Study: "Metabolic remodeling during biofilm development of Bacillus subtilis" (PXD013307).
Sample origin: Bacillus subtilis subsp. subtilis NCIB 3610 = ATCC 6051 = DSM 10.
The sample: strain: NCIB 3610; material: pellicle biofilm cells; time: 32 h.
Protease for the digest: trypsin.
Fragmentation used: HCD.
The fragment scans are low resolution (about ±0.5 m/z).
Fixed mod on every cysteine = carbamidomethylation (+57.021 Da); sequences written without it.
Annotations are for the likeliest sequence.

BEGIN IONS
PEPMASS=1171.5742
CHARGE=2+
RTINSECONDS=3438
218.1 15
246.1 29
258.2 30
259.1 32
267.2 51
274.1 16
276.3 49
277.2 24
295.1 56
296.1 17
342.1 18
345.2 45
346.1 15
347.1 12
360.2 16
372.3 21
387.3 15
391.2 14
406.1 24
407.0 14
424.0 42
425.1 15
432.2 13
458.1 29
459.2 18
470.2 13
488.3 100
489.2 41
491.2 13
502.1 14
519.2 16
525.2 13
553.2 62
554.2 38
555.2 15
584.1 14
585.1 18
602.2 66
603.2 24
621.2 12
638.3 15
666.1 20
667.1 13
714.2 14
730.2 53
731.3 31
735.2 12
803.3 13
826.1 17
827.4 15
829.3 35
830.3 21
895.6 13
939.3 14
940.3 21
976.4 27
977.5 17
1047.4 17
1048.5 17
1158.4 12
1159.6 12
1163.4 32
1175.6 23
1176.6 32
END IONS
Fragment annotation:
* 276.3 = y_2
* 391.2 = y_3
* 488.3 = y_4
* 602.2 = y_5
* 730.2 = y_6
* 829.3 = y_7
* 976.4 = y_8
* 1047.4 = y_9
* 1175.6 = y_10
* 895.6 = y_15²⁺
* 295.1 = b_2
* 424.0 = b_3
* 553.2 = b_4
* 666.1 = b_5
* 826.1 = b_6
* 939.3 = b_7
* 258.2 = y_2-H2O
* 470.2 = y_4-H2O
* 406.1 = b_3-H2O
* 267.2 = a_2
* 525.2 = a_4
* 638.3 = a_5
* 1163.4 = precursor-NH3²⁺
* 425.1 = b_3 M+1
* 489.2 = y_4 M+1
* 603.2 = y_5 M+1
* 731.3 = y_6 M+1
* 830.3 = y_7 M+1
* 977.5 = y_8 M+1
Peptide candidates: {"FFEEICLLDQAFVKNPDEK": 0.99}
Modified residues: only the fixed ones
Formula: C107H160N24O33S
Explained intensity: 59%
Backbone bonds with an ion: 15 of 18
From protein: Elongation factor Ts (tsf, P80700)
Location: 234-252
Species: Bacillus subtilis